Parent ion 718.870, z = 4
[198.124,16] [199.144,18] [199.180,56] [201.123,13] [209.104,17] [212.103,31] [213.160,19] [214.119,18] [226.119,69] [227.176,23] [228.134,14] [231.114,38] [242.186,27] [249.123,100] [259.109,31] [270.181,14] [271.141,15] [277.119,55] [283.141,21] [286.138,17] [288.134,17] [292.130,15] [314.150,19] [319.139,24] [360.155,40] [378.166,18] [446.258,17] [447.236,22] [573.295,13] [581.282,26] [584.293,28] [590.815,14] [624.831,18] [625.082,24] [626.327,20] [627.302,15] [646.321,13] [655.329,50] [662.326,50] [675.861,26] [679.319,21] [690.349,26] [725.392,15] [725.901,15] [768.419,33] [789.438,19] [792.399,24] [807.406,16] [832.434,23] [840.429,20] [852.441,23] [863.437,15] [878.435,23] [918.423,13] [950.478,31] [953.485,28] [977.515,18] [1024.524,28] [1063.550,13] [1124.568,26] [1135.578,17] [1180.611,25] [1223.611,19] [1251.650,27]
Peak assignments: 198.124 -> internal PQ-CO, 199.144 -> internal VV, 209.104 -> internal AH, 226.119 -> internal PQ, 228.134 -> internal VAG, 249.123 -> a2, 259.109 -> b2-H2O, 270.181 -> internal VVA, 277.119 -> b2, 319.139 -> y2, 360.155 -> b3-H2O, 378.166 -> b3, 447.236 -> y3, 584.293 -> y4, 590.815 -> y11^2, 626.327 -> y12^2, 655.329 -> y5, 675.861 -> y13^2, 725.392 -> y14^2, 768.419 -> y6, 789.438 -> y15^2, 832.434 -> y23^3, 953.485 -> y8, 1024.524 -> y9, 1135.578 -> y21^2, 1180.611 -> y11, 1251.650 -> y12
Matches:
1. EFTPQMQAAYQKVVAGVANALAHKYH: 99%
Elemental formula: C130H198N36O36S | Theoretical neutral mass: 2871.4490 Da | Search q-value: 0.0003 | Protein: Hemoglobin subunit delta (HBD, P02042) | Residues: 122-147 | Protein's organism: Homo sapiens | Observed mass: 2871.451 Da | Order not shown by the fragments: E1-F2, P4-Q5, M6-Q11, G16-V17, N19-A20, Y25-H26

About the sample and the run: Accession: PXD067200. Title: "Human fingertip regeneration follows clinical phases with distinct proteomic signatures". Sample: Homo sapiens. Proteins were cut into peptides with trypsin. Acquired on Q Exactive HF.